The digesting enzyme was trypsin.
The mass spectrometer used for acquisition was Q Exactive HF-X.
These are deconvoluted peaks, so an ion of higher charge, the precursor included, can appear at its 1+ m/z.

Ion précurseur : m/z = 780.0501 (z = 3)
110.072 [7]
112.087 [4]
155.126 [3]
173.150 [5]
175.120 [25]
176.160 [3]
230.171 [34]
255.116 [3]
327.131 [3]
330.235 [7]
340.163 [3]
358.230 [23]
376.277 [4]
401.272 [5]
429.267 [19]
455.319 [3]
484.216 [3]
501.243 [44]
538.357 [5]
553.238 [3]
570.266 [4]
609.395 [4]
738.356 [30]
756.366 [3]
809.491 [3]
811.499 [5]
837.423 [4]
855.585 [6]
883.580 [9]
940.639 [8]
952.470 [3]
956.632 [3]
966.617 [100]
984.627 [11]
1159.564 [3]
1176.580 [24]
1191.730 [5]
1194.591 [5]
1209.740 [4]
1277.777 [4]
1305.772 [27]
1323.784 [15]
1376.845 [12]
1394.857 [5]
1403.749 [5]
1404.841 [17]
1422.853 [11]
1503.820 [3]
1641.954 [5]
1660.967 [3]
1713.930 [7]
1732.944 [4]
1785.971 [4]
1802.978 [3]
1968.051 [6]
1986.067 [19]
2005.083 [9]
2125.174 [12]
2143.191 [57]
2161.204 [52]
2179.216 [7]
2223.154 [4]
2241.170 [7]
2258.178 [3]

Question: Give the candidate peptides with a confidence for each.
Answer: (tmt)-QAPK(tmt)T(ph)PQNVPAS(ph)PGGDR
Conf.: very high

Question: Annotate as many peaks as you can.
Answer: 112.087 is R-NH3 immonium | 175.120 is y1 | 230.171 is whole tag | 327.131 is internal-PGGD | 330.235 is a1 | 340.163 is internal-PQN | 358.230 is b1 | 401.272 is a2 | 429.267 is b2 | 455.319 is internal-PK(tmt) | 484.216 is y5-NH3 | 501.243 is y5 | 570.266 is y6-H3PO4 | 738.356 is y8-H3PO4 | 837.423 is y9-H3PO4 | 855.585 is a4 | 883.580 is b4 | 966.617 is b5-H3PO4 | 1176.580 is y12-H3PO4 | 1191.730 is b7-H3PO4 | 1305.772 is b8-H3PO4 | 1403.749 is b8 | 1404.841 is b9-H3PO4